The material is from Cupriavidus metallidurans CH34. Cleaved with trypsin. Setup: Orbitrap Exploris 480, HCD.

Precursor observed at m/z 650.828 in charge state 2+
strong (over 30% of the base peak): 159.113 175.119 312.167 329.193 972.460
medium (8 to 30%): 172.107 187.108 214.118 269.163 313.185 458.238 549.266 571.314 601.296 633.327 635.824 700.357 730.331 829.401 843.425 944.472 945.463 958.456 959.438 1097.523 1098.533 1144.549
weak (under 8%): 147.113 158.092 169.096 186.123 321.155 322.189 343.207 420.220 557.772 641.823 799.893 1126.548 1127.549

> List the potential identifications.
SVREEEIEPGR, probability 0.99

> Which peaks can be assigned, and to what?
158.092 [y(1)-NH3], 159.113 [a(2)], 169.096 [b(2)-H2O], 175.119 [y(1)], 187.108 [b(2)], 312.167 [y(3)-NH3], 329.193 [y(3)], 343.207 [b(3)], 458.238 [y(4)], 549.266 [y(9)-NH3²⁺], 557.772 [y(9)²⁺], 571.314 [y(5)], 601.296 [b(5)], 641.823 [parent-H2O²⁺], 700.357 [y(6)], 730.331 [b(6)], 829.401 [y(7)], 843.425 [b(7)], 944.472 [a(8)], 958.456 [y(8)], 972.460 [b(8)], 1097.523 [y(9)-NH3], 1126.548 [b(10)], 1127.549 [b(10) iso1]

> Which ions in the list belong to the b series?
b2, b3, b5, b6, b7, b8 and b10.

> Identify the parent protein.
Membrane-bound lytic murein transglycosylase B (mltB, Q1LQF8), residues 80 to 90.

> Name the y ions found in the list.
y1, y3, y4, y5, y6, y7, y8 and y9.

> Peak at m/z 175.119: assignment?
Ion y(1) is the peak at m/z 175.119: the last residue (R), charge 1+.